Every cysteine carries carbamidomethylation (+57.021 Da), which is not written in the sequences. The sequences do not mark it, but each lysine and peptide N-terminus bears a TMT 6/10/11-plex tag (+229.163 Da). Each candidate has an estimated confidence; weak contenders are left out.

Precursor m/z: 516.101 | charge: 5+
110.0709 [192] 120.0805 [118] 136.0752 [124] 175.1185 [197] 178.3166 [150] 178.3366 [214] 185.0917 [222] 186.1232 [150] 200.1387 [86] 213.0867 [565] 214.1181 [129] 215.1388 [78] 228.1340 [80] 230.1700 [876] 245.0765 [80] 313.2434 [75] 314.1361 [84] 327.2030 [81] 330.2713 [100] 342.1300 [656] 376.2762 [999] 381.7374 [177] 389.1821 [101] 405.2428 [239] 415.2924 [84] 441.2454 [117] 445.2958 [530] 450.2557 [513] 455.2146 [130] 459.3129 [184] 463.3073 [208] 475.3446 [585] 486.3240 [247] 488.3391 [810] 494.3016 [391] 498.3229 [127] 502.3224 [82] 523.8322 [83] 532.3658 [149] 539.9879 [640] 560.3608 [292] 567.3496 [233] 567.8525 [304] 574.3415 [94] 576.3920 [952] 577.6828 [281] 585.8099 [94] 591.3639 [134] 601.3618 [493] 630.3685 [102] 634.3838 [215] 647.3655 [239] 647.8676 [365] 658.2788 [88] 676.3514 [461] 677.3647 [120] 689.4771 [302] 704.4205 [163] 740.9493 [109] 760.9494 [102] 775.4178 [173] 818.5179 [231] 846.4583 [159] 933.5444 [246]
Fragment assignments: Imm-H (110.0709) | Imm-F (120.0805) | Imm-Y (136.0752) | y1 (175.1185) | intact tag (230.1700) | y4 2+ (381.7374) | b2 (450.2557) | y8 3+ (494.3016) | y9 3+ (539.9879) | y10 3+ (577.6828) | y11 3+ (601.3618) | y12 3+ (634.3838) | b4 (676.3514) | y8 2+ (740.9493) | b5 (775.4178) | b6 (846.4583)
Top hit: GYPEVALHFVKDEKTR
Reliability: 99%
Could also be: none in contention
PTMs: only the fixed ones; Calculated mass: 2575.4731 Da; Cleavages seen: 8 of 15; Taxon: Homo sapiens

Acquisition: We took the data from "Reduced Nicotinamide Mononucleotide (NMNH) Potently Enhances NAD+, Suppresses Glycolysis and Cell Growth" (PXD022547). Organism: Homo sapiens. The sample was digested using trypsin. Fragmentation by HCD; spectra measured on Orbitrap Fusion Lumos.